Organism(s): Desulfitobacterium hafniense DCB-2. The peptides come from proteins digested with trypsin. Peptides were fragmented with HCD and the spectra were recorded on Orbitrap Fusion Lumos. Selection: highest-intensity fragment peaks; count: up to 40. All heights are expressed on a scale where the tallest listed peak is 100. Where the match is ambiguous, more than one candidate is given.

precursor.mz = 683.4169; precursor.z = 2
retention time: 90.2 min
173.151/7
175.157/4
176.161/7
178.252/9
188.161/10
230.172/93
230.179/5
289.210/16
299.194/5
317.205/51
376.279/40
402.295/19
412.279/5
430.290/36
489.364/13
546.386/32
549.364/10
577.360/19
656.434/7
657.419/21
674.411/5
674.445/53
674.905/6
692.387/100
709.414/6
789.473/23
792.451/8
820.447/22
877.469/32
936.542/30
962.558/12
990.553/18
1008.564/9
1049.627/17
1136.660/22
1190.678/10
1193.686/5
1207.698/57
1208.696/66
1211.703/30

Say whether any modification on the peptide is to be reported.
Yes (a TMT 6/10/11-plex tag on the N-terminus and a TMT 6/10/11-plex tag on K8).

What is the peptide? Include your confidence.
{"[+229.1629]-SLFDQGLK[+229.1629]": "99%"}

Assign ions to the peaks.
intact tag (230.17); a1 (289.21); b1 (317.21); y1 (376.28); a2 (402.30); b2-H2O (412.28); b2 (430.29); y2 (489.36); y3 (546.39); a3 (549.36); b3 (577.36); y4-H2O (656.43); y4-NH3 (657.42); precursor-H2O²⁺ (674.41); y4 (674.45); precursor-NH3²⁺ (674.91); b4 (692.39); y5 (789.47); a5 (792.45); b5 (820.45); b6 (877.47); y6 (936.54); a7 (962.56); b7 (990.55); y7 (1049.63)

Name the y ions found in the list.
y1, y2, y3, y4, y5, y6 and y7.